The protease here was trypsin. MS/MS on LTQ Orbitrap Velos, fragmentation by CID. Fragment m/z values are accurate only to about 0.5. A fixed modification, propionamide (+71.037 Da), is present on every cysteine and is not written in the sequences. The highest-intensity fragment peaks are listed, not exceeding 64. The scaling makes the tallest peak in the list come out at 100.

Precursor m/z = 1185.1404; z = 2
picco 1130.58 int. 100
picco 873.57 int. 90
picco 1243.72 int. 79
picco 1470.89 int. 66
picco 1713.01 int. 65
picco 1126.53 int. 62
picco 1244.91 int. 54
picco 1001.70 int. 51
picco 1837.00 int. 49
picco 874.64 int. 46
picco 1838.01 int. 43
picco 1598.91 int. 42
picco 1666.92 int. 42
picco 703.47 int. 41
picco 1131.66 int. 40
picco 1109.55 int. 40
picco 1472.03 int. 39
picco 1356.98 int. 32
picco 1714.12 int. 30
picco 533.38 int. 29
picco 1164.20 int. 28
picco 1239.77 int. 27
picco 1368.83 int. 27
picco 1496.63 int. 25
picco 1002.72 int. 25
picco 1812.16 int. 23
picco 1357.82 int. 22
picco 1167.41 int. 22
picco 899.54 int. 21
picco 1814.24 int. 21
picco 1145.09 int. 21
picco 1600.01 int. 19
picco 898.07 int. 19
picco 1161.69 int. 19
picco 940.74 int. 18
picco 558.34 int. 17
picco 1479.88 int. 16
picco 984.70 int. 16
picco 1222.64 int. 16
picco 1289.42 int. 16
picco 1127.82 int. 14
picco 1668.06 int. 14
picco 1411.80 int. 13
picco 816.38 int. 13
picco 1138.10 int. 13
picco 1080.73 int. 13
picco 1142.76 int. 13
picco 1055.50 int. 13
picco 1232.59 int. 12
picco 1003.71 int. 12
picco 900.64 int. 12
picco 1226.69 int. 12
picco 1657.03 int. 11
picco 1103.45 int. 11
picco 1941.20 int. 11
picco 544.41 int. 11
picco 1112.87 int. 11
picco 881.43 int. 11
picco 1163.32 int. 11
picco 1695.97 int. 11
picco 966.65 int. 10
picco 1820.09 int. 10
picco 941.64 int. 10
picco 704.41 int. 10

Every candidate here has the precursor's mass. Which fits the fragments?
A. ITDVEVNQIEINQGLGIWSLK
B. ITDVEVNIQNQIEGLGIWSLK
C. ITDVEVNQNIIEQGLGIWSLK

(C)
Series b and y, matched ions: 17 for A, 16 for B and 21 for C.

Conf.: firm
Interpreted peaks: y4 533.38, y6 +GI 703.47, y8 +GL 873.57, y9 +Q 1001.70, y10 +E 1130.58, y11 +I 1243.72, y12 +I 1356.98, y13 +N 1470.89, y14 +Q 1598.91, y15 +N 1713.01, y16 +V 1812.16, y17 +E 1941.20, b5 558.34, b8 +VNQ 899.54, b10 +NI 1126.53, b11 +I 1239.77, b12 +E 1368.83, b15 +QGL 1666.92, b17 +GI 1837.00, y9-NH3 984.70, y11-NH3 1226.69, b8-H2O 881.43, b11-NH3 1222.64, b13-NH3 1479.88, b17-NH3 1820.09, y15-NH3 or a16 1695.97, y6 isotope 704.41, y8 isotope 874.64, b8 isotope 900.64, y9 isotope 1002.72, y10 isotope 1131.66, y11 isotope 1244.91, y12 isotope 1357.82, y13 isotope 1472.03, y14 isotope 1600.01, b15 isotope 1668.06, y15 isotope 1714.12, b17 isotope 1838.01